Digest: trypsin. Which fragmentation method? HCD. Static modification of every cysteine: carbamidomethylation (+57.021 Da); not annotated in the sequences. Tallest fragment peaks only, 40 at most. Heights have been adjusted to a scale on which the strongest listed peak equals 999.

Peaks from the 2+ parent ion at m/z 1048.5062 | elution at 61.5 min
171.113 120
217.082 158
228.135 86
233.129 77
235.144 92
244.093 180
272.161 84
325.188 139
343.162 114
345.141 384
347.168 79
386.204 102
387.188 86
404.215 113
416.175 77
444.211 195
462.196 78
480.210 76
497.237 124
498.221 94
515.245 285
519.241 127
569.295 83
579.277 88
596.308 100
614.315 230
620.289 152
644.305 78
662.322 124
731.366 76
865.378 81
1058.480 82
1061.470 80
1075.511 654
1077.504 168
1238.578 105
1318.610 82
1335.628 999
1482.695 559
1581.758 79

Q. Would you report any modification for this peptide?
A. Negative.

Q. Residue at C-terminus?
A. That is lysine (K).

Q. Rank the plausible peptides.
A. AVTDQVFPYPLNMTDEQK
Estimated probability: 0.99
Also possible: -

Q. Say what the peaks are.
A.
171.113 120 b2
217.082 158 internal TD
228.135 86 internal QV
233.129 77 none
235.144 92 none
244.093 180 internal DQ
272.161 84 b3
325.188 139 internal PLN
343.162 114 internal DQV
345.141 384 internal TDQ
347.168 79 none
386.204 102 y3-H2O
387.188 86 b4
404.215 113 y3
416.175 77 none
444.211 195 internal VTDQ
462.196 78 none
480.210 76 none
497.237 124 b5-H2O
498.221 94 b5-NH3
515.245 285 b5
519.241 127 y4
569.295 83 none
579.277 88 none
596.308 100 b6-H2O
614.315 230 b6
620.289 152 y5
644.305 78 none
662.322 124 none
731.366 76 none
865.378 81 y7
1058.480 82 y9-NH3
1061.470 80 none
1075.511 654 y9
1077.504 168 none
1238.578 105 y10
1318.610 82 y11-NH3
1335.628 999 y11
1482.695 559 y12
1581.758 79 y13

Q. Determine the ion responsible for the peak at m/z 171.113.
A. m/z: 171.113 | Ion: b2 | Description: the first 2 residues (AV), charge 1+

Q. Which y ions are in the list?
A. y3, y4, y5, y7, y9, y10, y11, y12 and y13.

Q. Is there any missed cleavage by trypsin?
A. It has none.

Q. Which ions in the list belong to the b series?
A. b2, b3, b4, b5 and b6.